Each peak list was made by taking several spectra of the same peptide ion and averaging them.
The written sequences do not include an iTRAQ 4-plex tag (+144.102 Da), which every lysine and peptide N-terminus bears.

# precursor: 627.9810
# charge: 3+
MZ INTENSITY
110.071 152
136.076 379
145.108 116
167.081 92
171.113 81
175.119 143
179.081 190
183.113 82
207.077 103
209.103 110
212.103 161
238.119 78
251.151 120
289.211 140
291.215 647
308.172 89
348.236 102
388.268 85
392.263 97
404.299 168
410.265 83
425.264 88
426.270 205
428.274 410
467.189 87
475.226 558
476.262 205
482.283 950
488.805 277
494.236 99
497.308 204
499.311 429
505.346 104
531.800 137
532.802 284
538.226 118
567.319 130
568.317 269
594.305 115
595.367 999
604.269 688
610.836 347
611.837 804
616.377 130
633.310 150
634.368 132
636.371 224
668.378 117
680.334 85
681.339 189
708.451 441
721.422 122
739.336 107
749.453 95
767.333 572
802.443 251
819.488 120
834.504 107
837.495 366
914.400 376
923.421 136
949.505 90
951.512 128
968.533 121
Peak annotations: {"imm. H": 110.071, "imm. Y": 136.076, "whole tag": 145.108, "IG internal": 171.113, "y1": 175.119, "HI internal": 251.151, "IGH internal": 308.172, "y3": 425.264, "b3": 475.226, "y8-NH3^2+": 476.262, "y4": 482.283, "y5": 595.367, "b4": 604.269, "y6": 708.451, "a5": 739.336, "b5": 767.333, "y7-H2O": 819.488, "y7": 837.495, "b6": 914.400, "y8-NH3": 951.512, "y8": 968.533}
Peptide candidates:
1. TNDEYFMEIIGHIR - 99%
Elemental formula: C81[13C]3H128N21[15N]O25S
Calculated monoisotopic mass: 1880.9213 Da
Intensity explained: 46%
Bond coverage: 10 of 13
Stretches of unproven order: T1-D3, H12-I13

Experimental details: The sample derives from Plasmodium falciparum. Tandem mass spectra were obtained by HCD.